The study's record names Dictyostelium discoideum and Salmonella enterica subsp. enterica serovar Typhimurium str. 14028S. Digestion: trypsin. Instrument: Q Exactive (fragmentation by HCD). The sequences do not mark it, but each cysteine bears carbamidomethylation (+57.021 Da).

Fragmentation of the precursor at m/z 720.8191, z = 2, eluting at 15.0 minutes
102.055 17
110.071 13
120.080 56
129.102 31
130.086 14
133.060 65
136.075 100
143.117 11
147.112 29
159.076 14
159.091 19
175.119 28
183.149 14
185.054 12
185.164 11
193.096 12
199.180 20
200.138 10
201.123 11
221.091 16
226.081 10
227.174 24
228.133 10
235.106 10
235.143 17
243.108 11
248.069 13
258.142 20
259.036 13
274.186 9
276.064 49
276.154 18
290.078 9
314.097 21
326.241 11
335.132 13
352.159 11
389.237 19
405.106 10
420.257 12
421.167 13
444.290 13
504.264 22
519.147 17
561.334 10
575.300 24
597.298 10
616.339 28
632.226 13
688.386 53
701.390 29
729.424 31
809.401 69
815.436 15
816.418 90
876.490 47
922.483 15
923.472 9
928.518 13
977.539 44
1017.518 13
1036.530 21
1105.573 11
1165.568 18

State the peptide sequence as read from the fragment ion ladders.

The precursor at m/z 720.8191, charge 2+, has a neutral mass of 1439.624 Da.

y ions read from the C-terminal end; the starting point is water plus a proton (19.018):
y1 147.112: +128.094 = K
y2 276.154: +129.042 = E
y3 389.237: +113.083 = L/I
y4 504.264: +115.027 = D
y5 575.300: +71.036 = A
y7 809.401: +234.101 = a mass that would fit A + Y, or F + S, or H + P
y8 922.483: +113.082 = L/I
y9 1036.530: +114.047 = N
y10 1165.568: +129.038 = E
The gap from the last y ion to the whole peptide (MH+) is 275.06, which corresponds to a mass that would fit C(+57.02) + D

b series | from N-terminus | start H+ (1.007):
b2 276.064: +275.057 = a mass that would fit C(+57.02) + D
b3 405.106: +129.042 = E
b4 519.147: +114.041 = N
b5 632.226: +113.079 = L/I

These singly charged ions give only part of the sequence: [gap 275.057]ENL[gap 234.101]ADLEK. Any L could be I.

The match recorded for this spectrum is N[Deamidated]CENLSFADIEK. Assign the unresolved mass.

275.057 Da is N[Deamidated]C[Carbamidomethyl], whose residues add up to 275.058.
234.101 Da is SF, whose residues add up to 234.100.
Its calculated mass is 1439.624 Da, and the precursor gives 1439.624.

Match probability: 0.99
Peak labels:
147.112  y1
276.154  y2
389.237  y3
504.264  y4
575.300  y5
809.401  y7
922.483  y8
1036.530  y9
1165.568  y10
276.064  b2
405.106  b3
519.147  b4
632.226  b5
129.102  y1-18
130.086  y1-17
258.142  y2-18
259.036  b2-17
248.069  a2
421.167  int(SFAD)
102.055  immonium E
120.080  immonium F